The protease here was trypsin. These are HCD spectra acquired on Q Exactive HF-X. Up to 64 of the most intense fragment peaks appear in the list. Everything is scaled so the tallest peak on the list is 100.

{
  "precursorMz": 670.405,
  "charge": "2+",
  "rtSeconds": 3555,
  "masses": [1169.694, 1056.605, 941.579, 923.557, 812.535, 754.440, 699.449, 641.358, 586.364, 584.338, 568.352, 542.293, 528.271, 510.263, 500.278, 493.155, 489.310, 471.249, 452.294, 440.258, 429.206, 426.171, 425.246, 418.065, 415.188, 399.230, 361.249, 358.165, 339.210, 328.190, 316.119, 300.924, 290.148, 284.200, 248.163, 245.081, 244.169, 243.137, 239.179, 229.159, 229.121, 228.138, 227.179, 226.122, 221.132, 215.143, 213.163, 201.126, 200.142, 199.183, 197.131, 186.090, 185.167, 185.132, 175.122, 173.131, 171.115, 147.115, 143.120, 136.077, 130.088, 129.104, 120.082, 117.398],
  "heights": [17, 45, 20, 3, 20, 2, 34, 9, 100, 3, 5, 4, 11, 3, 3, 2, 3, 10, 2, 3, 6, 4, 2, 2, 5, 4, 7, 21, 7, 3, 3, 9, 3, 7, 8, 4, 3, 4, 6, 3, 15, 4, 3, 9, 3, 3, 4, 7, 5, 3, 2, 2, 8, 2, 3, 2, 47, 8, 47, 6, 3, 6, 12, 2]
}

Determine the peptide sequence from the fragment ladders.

Neutral precursor mass: 1338.795 Da, from m/z 670.405 at charge 2+.

For the y series, read from the C-terminus and start from water plus a proton (19.018):
y1 147.115: +128.097 = K
y2 248.163: +101.048 = T
y3 361.249: +113.086 = L/I
y4 489.310: +128.061 = Q
y5 586.364: +97.054 = P
y6 699.449: +113.085 = L/I
y7 812.535: +113.086 = L/I
y8 941.579: +129.044 = E
y9 1056.605: +115.026 = D
y10 1169.694: +113.089 = L/I
Gap between the last y ion and the whole peptide (MH+): 170.11 = possibly A + V, or G + L/I

The b ions, taken from the N-terminus, build up from a proton (1.007):
b2 171.115: +170.108 = possibly A + V, or G + L/I
b3 284.200: +113.085 = L/I
b4 399.230: +115.030 = D
b5 528.271: +129.041 = E
b6 641.358: +113.087 = L/I
b7 754.440: +113.082 = L/I

What the steps support is <gap 170.108>LDELLPQLTK; they leave the rest open. L = Leu or Ile.

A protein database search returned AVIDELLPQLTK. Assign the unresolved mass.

170.108 = AV (calculated 170.106)
Peptide mass: 1338.776 Da (calculated).

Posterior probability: 99%
Fragment ions: 147.115: y1 | 248.163: y2 | 361.249: y3 | 489.310: y4 | 586.364: y5 | 699.449: y6 | 812.535: y7 | 941.579: y8 | 1056.605: y9 | 1169.694: y10 | 171.115: b2 | 284.200: b3 | 399.230: b4 | 528.271: b5 | 641.358: b6 | 754.440: b7 | 129.104: y1-H2O | 130.088: y1-NH3 | 568.352: y5-H2O | 510.263: b5-H2O | 143.120: a2 | 500.278: a5 | 185.167: internal VI-CO | 197.131: internal LT-H2O | 199.183: internal LL-CO | 201.126: internal ID-CO | 213.163: internal VI | 215.143: internal LT | 226.122: internal PQ | 227.179: internal LL | 229.121: internal ID | 243.137: internal EL | 245.081: internal DE | 328.190: internal VID | 339.210: internal LPQ | 358.165: internal IDE | 440.258: internal PQLT | 452.294: internal LLPQ | 471.249: internal IDEL